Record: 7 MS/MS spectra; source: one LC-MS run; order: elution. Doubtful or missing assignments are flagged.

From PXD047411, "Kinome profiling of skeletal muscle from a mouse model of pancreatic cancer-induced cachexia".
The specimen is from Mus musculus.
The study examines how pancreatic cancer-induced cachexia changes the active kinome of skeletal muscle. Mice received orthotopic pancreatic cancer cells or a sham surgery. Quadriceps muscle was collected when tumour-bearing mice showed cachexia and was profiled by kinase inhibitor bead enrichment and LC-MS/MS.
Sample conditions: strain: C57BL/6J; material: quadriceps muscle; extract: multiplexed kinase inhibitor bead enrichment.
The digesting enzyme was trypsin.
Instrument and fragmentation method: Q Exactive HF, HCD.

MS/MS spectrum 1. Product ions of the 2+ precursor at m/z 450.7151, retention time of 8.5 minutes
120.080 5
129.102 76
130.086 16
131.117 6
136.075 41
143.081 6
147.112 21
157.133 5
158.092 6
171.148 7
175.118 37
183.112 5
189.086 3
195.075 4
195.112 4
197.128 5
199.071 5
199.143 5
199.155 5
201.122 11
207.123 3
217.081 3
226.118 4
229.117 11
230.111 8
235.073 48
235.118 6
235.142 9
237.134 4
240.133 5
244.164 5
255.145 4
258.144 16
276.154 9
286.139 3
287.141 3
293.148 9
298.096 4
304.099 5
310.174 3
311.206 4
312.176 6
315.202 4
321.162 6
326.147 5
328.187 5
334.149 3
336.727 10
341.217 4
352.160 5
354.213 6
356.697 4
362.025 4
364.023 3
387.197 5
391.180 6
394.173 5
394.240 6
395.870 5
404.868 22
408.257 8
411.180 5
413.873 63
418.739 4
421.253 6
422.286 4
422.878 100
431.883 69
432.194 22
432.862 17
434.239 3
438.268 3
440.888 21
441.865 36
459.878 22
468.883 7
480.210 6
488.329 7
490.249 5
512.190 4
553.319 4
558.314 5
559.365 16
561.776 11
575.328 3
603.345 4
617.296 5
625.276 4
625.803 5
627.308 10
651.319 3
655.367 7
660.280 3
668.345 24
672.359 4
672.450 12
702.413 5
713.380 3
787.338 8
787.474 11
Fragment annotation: {"y1-H2O": 129.102, "y1-NH3": 130.086, "y1": 147.112, "y2-H2O": 258.144, "y2": 276.154, "y3": 391.180, "y6++": 394.173, "b3": 411.180, "y4": 490.249, "b5": 625.276, "y5": 627.308, "y6": 787.338}
Ranked matches:
- IC(+57.02)HVDEK [0.90]
Order taken from the database: none

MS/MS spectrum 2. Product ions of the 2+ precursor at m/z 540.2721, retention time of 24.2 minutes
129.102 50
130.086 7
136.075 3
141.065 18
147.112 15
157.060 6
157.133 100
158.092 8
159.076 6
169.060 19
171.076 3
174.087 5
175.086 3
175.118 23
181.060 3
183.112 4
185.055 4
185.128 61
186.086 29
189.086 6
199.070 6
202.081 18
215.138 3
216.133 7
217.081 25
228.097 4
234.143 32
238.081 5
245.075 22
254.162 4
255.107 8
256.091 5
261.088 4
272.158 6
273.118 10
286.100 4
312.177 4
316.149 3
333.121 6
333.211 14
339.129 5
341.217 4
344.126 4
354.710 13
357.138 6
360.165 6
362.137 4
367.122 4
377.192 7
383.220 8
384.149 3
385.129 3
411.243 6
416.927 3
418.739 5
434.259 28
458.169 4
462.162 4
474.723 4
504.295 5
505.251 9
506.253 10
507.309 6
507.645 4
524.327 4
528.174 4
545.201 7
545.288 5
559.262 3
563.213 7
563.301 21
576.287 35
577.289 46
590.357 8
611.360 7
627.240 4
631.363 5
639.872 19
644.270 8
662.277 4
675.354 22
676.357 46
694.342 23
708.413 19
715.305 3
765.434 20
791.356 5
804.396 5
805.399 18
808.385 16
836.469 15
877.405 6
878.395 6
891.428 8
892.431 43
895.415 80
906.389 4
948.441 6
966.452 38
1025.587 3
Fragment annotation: {"y1-H2O": 129.102, "y1-NH3": 130.086, "y1": 147.112, "a2": 157.133, "b2": 185.128, "y2-H2O": 216.133, "y2": 234.143, "int. ASN-H2O": 255.107, "b3": 272.158, "int. ASN": 273.118, "int. SNM": 333.121, "y3": 333.211, "int. MET-H2O": 344.126, "int. MET": 362.137, "y4": 434.259, "int. SNME": 462.162, "y9-H2O++": 474.723, "y5-H2O": 545.288, "y5": 563.301, "y6": 694.342, "y7-NH3": 791.356, "y7": 808.385, "y8-H2O": 877.405, "y8-NH3": 878.395, "y8": 895.415, "y9-H2O": 948.441, "y9": 966.452}
Ranked matches:
- LASNMETVSK [0.99]
Order taken from the database: none

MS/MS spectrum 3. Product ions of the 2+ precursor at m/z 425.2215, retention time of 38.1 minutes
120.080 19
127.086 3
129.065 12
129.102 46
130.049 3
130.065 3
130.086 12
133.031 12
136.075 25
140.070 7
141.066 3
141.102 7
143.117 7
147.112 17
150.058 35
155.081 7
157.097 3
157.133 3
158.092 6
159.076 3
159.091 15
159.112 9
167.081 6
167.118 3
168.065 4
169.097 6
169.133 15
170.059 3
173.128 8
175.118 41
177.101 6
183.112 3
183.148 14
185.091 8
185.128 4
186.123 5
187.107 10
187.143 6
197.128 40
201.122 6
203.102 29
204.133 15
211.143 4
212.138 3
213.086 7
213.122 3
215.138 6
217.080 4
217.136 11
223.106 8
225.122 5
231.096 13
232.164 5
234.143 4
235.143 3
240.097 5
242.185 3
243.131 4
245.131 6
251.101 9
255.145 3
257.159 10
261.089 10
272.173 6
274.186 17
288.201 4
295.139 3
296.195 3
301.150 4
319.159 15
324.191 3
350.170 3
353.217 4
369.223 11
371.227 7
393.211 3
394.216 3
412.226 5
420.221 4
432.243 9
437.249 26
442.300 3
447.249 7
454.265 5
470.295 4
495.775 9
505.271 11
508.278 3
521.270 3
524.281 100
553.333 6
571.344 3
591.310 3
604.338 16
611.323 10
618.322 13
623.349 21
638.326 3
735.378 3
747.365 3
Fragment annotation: {"y1": 150.058, "b2": 242.185, "y2-H2O": 261.089, "b3-H2O": 353.217, "b3": 371.227, "a4": 442.300, "b4": 470.295, "b5-H2O": 553.333, "b5": 571.344}
Ranked matches:
- KLEVTEM [0.55]

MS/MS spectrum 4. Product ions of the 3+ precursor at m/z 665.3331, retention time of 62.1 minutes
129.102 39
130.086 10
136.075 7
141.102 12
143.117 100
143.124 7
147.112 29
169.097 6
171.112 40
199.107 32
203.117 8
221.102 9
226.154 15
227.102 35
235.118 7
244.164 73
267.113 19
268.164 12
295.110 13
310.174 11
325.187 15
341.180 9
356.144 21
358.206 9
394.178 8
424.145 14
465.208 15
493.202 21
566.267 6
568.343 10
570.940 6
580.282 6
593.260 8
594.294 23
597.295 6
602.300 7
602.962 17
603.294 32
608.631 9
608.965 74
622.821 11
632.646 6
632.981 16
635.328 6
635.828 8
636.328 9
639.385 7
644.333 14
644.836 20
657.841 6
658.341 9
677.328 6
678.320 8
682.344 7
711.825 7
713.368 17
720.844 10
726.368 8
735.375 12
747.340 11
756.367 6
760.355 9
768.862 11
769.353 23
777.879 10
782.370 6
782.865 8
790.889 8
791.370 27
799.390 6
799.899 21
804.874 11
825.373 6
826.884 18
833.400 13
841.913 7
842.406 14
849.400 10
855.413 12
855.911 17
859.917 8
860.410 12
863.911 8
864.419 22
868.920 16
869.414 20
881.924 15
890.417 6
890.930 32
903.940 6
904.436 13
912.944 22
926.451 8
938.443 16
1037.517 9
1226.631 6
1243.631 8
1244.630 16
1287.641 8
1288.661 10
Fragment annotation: {"y1-H2O": 129.102, "y1-NH3": 130.086, "a2": 143.117, "y1": 147.112, "b2": 171.112, "y2-H2O": 226.154, "y2": 244.164, "b3": 268.164, "int. PLN": 325.187, "y3-NH3": 341.180, "int. PEE": 356.144, "y3": 358.206, "int. EHPT": 465.208, "int. PEEH": 493.202, "y5": 568.343, "y16+++": 608.631, "b7": 760.355, "y14++": 799.390, "y15++": 863.911}
Ranked matches:
- VAPEEHPTLLTEAPLNPK, carrying a calcium ion in place of two protons (+37.947 Da) at an undetermined site [0.90]

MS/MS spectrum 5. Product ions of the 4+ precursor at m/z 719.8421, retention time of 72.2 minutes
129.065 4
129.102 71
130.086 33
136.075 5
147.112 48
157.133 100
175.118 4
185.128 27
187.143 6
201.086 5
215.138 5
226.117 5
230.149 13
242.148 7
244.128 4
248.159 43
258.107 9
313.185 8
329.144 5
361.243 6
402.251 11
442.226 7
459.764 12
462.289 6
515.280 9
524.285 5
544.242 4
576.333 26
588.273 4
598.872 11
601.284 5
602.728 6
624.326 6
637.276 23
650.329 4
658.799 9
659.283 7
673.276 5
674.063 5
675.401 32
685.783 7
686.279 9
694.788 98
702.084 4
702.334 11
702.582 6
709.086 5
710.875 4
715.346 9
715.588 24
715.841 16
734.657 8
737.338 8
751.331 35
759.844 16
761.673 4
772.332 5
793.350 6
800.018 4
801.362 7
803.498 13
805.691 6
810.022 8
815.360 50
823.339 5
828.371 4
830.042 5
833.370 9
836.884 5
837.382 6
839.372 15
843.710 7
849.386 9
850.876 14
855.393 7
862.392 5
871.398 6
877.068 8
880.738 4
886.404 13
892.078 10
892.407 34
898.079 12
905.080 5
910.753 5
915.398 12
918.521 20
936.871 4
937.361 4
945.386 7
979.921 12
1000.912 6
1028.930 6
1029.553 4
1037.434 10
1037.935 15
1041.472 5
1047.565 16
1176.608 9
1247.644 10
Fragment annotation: {"y1-H2O": 129.102, "y1-NH3": 130.086, "y1": 147.112, "a2": 157.133, "b2": 185.128, "int. TL-CO": 187.143, "int. EA": 201.086, "int. TL": 215.138, "y2-H2O": 230.149, "int. LQ": 242.148, "int. DK": 244.128, "y2": 248.159, "int. QE": 258.107, "b3": 313.185, "int. QEA": 329.144, "y3": 361.243, "y7++": 402.251, "b4": 442.226, "y8++": 459.764, "y4": 462.289, "y9-H2O++": 515.280, "y9++": 524.285, "y5": 576.333, "y11++": 624.326, "b6": 650.329, "y6": 675.401, "b12-H2O++": 685.783, "b12-NH3++": 686.279, "b12++": 694.788, "y24++++": 702.084, "y24++++ 13C": 702.334, "y24++++ 13C2": 702.582, "p-H2O++++": 715.346, "p-NH3++++": 715.588, "p-NH3++++ 13C": 715.841, "b19+++": 734.657, "b13++": 751.331, "y7": 803.498, "b21+++": 805.691, "b14++": 815.360, "b22+++": 839.372, "b15++": 850.876, "y22+++": 855.393, "b23+++": 877.068, "y23+++": 898.079, "b24+++": 910.753, "b16++": 915.398, "y8": 918.521, "b17++": 979.921, "y9-H2O": 1029.553, "b18++": 1037.434, "b18++ 13C": 1037.935, "y18-NH3++": 1041.472, "y9": 1047.565, "y10": 1176.608, "y11": 1247.644}
Ranked matches:
- ALQEAHQQTLDDLQAEEDKVNTLTK + a calcium ion in place of two protons (+37.947 Da) (site open) [0.90]

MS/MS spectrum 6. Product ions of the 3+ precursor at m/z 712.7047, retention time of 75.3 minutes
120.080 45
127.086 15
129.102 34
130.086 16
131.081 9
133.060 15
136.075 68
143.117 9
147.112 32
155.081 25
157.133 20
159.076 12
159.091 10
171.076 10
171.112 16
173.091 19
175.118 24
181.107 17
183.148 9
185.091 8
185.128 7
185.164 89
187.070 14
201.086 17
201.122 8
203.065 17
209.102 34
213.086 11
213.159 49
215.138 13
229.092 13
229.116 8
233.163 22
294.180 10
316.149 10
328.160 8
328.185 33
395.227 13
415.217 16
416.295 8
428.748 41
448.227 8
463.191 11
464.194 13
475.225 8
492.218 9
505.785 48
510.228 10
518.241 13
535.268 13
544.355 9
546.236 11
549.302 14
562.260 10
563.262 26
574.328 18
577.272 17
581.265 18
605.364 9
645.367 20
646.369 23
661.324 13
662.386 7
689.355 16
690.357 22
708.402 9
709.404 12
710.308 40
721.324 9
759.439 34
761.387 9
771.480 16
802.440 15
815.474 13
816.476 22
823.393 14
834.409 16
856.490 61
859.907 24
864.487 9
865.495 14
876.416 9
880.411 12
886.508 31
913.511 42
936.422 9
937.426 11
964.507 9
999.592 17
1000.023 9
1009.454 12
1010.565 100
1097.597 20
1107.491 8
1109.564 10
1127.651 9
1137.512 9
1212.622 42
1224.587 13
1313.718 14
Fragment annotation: {"y1-H2O": 129.102, "y1-NH3": 130.086, "y1": 147.112, "a2": 181.107, "b2": 209.102, "y3": 416.295, "b5-H2O": 492.218, "b5": 510.228, "y4": 544.355, "b6": 581.265, "b7": 710.308, "y6": 771.480, "b8": 823.393, "b9": 880.411, "y7": 886.508, "y17++": 964.507, "y8": 999.592, "y18++": 1000.023, "b10": 1009.454, "y9": 1127.651, "b11": 1137.512, "y11": 1313.718}
Ranked matches:
- HADSVAELGEQIDNLQR(+14.02)VK [0.85]
Order taken from the database: D3-V5, N14-L15, R17-V18

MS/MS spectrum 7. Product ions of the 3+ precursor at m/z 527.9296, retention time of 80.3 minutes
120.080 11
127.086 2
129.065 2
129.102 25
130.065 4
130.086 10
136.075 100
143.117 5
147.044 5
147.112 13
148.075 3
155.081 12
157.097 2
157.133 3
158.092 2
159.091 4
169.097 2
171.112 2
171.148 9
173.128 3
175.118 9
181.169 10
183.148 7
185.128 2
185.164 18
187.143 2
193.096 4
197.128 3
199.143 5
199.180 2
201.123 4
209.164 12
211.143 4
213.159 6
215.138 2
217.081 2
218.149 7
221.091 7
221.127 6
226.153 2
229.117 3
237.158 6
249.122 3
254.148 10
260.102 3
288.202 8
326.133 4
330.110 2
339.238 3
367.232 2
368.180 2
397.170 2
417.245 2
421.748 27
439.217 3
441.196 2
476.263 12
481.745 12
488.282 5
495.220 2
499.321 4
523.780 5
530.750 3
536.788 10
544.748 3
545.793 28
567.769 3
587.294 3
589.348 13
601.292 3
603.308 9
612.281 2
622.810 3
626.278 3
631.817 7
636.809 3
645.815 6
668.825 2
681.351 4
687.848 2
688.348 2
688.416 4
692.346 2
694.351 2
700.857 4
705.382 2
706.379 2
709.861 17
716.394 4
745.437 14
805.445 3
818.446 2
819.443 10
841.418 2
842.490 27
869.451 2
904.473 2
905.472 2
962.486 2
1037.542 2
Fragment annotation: {"y1-H2O": 129.102, "y1-NH3": 130.086, "imm(Y)": 136.075, "y1": 147.112, "a2": 193.096, "y2-NH3": 201.123, "y2": 218.149, "b2": 221.091, "y8++": 421.748, "y5": 499.321, "y11++": 603.308, "y12-H2O++": 622.810, "y12++": 631.817, "y13++": 681.351, "y14-H2O++": 700.857, "y14++": 709.861, "y8": 842.490}
Ranked matches:
- YGVGDPILTEPAIAK with a calcium ion in place of two protons (+37.947 Da); the site is not settled [0.90]